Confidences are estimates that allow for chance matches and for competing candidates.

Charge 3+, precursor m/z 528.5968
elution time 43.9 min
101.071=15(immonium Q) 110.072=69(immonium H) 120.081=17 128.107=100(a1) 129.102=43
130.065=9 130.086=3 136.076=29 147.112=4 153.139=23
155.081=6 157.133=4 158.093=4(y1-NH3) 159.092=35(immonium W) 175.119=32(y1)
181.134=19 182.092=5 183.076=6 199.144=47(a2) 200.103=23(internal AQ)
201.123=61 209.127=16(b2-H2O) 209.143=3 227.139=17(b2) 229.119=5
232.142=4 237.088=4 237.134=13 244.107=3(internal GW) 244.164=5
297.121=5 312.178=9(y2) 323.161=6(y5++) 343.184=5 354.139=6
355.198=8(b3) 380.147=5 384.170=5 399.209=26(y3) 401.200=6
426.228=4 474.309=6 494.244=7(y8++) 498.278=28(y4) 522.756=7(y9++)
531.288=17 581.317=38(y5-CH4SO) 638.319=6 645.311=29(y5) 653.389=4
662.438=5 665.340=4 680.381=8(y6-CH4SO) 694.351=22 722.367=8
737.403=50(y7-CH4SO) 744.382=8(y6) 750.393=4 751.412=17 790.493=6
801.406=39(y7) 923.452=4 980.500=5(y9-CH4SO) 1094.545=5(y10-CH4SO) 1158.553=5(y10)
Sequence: (+42.01)-LAQANGWGVM(+15.99)VSHR - high, 85%; else something unlisted - very low, 15%
Modified residues: acetylation on the N-terminus and oxidation on M10
Molecular formula: C68H106N22O20S
Calculated mass: 1582.7674 Da
Share of listed intensity explained: 61%
Bond coverage: 12 of 13
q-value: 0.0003
From protein: Alpha-enolase (ENO1, P06733)
Location: 359-372
Species: Homo sapiens
Precursor neutral mass: 1582.769 Da
Residues whose order the peaks leave open: L1-A2

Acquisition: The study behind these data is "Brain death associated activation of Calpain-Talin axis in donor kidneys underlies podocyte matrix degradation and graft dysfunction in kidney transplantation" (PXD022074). organism=Homo sapiens. The sample: run type: fraction series; material: kidney cortex biopsy, pooled; fraction: gel slice 14. Protease used: trypsin. The instrument used was Q Exactive HF.